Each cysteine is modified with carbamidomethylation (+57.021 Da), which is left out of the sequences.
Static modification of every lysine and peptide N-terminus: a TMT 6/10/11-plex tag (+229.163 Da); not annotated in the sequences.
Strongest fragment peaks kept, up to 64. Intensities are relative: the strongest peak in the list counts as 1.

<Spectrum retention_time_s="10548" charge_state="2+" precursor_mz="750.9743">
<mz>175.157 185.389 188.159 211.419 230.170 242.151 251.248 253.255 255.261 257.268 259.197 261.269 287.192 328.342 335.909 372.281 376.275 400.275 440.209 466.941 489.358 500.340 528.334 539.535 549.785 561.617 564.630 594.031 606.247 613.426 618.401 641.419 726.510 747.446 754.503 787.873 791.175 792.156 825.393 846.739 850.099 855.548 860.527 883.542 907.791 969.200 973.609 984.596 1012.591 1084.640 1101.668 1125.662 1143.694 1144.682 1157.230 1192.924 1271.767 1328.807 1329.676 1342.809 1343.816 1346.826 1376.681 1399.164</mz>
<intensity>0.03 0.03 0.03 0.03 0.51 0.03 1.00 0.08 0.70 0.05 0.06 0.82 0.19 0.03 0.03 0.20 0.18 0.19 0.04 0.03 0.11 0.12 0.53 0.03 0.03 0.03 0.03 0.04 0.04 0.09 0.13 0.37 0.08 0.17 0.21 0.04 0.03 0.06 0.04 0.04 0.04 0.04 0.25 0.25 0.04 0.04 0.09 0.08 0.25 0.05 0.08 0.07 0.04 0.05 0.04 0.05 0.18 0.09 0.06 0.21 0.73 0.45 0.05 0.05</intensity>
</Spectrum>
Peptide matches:
  GLQLLEELK - high
PTMs: only the fixed ones | Molecular formula: C63[13C]8H123N13[15N]2O19 | Theoretical neutral mass: 1499.9329 Da | Precursor error: +0.8 ppm | Explained intensity: 44% | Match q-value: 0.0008 | Source protein: Nesprin-1 (MGAL_10B092269, A0A8B6GHV0) | Position in protein: 2164-2172 | Measured neutral mass: 1499.934 Da | Residues whose order the peaks leave open: none
Ion assignments: y1 +K at 376.275, y2 +L at 489.358, y3 +E at 618.401, y4 +E at 747.446, y5 +L at 860.527, y6 +L at 973.609, y7 +Q at 1101.668, b1 +G at 287.192, b2 +L at 400.275, b3 +Q at 528.334, b4 +L at 641.419, b5 +L at 754.503, b6 +E at 883.542, b7 +E at 1012.591, b8 +L at 1125.662, y7-NH3 at 1084.640, a1 at 259.197, a2 at 372.281, a3 at 500.340, a4 at 613.426, a5 at 726.510, a6 at 855.548, a7 at 984.596, intact tag at 230.170

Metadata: The sample material stems from Mytilus galloprovincialis. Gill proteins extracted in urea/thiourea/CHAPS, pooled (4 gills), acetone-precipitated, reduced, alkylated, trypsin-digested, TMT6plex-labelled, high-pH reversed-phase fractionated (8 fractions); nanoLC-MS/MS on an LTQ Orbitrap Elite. Sample conditions: run type: fraction series; material: gills; mixed conditions: control, solvent control (acetone) and TDCPP 10 µg/L at 7 and 28 days; extract: high pH reversed-phase peptide fraction; fraction: fraction 5. Peptides were produced with trypsin as the protease. The mass spectrometer was LTQ Orbitrap Elite.